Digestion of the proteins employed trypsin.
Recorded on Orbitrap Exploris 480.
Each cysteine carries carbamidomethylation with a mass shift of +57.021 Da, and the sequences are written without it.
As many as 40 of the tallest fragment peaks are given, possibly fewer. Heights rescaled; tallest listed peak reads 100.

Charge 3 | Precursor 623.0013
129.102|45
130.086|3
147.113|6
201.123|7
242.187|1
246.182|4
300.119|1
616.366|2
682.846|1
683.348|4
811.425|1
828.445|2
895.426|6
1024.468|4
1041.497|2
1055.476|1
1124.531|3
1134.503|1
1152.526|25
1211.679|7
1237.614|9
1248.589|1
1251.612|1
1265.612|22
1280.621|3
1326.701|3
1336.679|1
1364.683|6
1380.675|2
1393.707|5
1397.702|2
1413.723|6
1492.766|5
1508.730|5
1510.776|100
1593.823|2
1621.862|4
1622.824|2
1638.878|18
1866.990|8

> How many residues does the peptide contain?
16 amino acid residues.

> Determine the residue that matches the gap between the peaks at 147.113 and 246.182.
The spacing comes out at 99.069. That corresponds to valine (V), residue mass 99.068.

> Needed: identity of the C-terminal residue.
Lysine, written K.

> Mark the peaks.
y1-H2O at 129.102 | y1-NH3 at 130.086 | y1 at 147.113 | a2 at 201.123 | int(LK) at 242.187 | y2 at 246.182 | int(PSD) at 300.119 | y5 at 616.366 | int(PSDLNR) at 683.348 | y7 at 828.445 | y10 at 1211.679 | y11 at 1326.701 | b12 at 1380.675 | y12 at 1413.723 | y13-H2O at 1492.766 | b13 at 1508.730 | y13 at 1510.776 | y14-NH3 at 1621.862 | y14 at 1638.878 | p at 1866.990

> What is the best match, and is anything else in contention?
* DLKPSDLNRPDEQLVK, confident

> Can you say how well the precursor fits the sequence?
A theoretical m/z of 623.0022 puts the error at -1.4 ppm.

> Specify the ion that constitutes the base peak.
Ion: y13. m/z: 1510.776. Corresponds to the last 13 residues (PSDLNRPDEQLVK), charge 1+.

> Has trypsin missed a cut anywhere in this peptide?
No site was missed.